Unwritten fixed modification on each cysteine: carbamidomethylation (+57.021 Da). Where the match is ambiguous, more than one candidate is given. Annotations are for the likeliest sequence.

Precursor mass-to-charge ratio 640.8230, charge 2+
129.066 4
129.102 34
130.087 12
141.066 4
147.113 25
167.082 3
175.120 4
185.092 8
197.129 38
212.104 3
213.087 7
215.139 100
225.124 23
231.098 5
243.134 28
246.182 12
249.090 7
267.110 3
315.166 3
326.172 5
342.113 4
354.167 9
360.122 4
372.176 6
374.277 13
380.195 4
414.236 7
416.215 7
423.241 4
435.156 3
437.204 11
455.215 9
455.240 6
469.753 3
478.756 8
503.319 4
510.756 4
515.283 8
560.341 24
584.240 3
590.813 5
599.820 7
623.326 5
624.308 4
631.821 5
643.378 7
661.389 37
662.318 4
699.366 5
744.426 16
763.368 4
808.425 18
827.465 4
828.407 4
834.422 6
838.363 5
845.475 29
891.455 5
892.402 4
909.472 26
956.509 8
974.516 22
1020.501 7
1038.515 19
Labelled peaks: 129.102 = y1-H2O, 130.087 = y1-NH3, 147.113 = y1, 213.087 = int ET-H2O, 215.139 = a2, 225.124 = b2-H2O, 231.098 = int ET, 243.134 = b2, 246.182 = y2, 249.090 = int TM(ox), 315.166 = int GEK, 354.167 = b3-H2O, 372.176 = b3, 374.277 = y3, 414.236 = int GEKV, 416.215 = int TGEK, 423.241 = y8-CH4SO 2+, 435.156 = int M(ox)TGE, 455.215 = b4-H2O, 455.240 = y8 2+, 503.319 = y4, 510.756 = y9-H2O 2+, 560.341 = y5, 631.821 = precursor-H2O 2+, 643.378 = y6-H2O, 661.389 = y6, 744.426 = y7-CH4SO, 808.425 = y7, 845.475 = y8-CH4SO, 891.455 = y8-H2O, 909.472 = y8, 974.516 = y9-CH4SO, 1020.501 = y9-H2O, 1038.515 = y9
Likeliest peptide: ELETM(ox)TGEKVK - 0.99
PTMs: oxidation on M5
Chemical formula: C53H93N13O21S
Monoisotopic mass: 1279.6330 Da
Explained intensity: 75%
Organism: Homo sapiens
Observed mass: 1279.631 Da
Order taken from the database: E1-L2

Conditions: Biological source: Homo sapiens. Sample conditions: clinical group: histologically normal; time: fetal; material: liver; extract: basic reversed-phase peptide fractionation; method: basic reversed-phase fractionation, LTQ Orbitrap Elite; fraction: 07. Frag. method: HCD.